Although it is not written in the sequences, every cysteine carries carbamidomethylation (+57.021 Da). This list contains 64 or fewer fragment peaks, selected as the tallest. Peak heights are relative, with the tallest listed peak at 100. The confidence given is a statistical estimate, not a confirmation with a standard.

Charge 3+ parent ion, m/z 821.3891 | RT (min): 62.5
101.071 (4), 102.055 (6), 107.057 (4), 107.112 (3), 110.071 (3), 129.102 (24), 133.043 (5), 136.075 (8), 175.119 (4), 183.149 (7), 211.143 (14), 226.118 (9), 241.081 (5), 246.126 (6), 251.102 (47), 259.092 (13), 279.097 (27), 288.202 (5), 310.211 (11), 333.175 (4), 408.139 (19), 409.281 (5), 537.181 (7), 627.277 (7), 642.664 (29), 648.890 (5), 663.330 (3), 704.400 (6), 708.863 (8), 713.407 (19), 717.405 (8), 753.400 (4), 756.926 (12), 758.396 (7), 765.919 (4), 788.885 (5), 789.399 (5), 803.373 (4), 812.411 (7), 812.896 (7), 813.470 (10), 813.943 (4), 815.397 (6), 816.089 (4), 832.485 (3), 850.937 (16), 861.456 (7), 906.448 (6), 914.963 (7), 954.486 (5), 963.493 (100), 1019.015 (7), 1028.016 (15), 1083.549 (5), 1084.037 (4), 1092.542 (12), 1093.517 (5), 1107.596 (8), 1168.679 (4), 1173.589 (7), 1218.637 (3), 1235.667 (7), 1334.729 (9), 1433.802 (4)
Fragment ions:
- 333.175: y3
- 663.330: y7
- 1173.589: y12
- 708.863: y14++
- 758.396: y15++
- 850.937: y17++
- 914.963: y18++
- 963.493: y19++
- 1028.016: y20++
- 1092.542: y21++
- 279.097: b2
- 408.139: b3
- 537.181: b4
- 954.486: y19-H2O++
- 1019.015: y20-H2O++
- 251.102: a2
- 226.118: PQ internal
- 241.081: EE-H2O internal
- 259.092: EE internal
- 101.071: immonium Q
- 102.055: immonium E
- 136.075: immonium Y
Leading candidate: DYEEPQGQVSRPGLGWTGATKGE
Estimated probability: 0.99
Chemical formula: C106H160N30O38; Calculated monoisotopic mass: 2461.1510 Da; Mass error: -2.2 ppm; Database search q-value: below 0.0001; Residues whose order the peaks leave open: D1-Y2, G7-Q8, S10-R11, P12-W16, T17-T20, K21-E23

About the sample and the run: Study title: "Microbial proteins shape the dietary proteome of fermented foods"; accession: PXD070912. The sample: material: tempeh; extract: SDS lysate, S-Trap tryptic peptides. Protein digestion was performed with trypsin. The mass spectrometer used was Orbitrap Exploris 480, with HCD as the fragmentation method.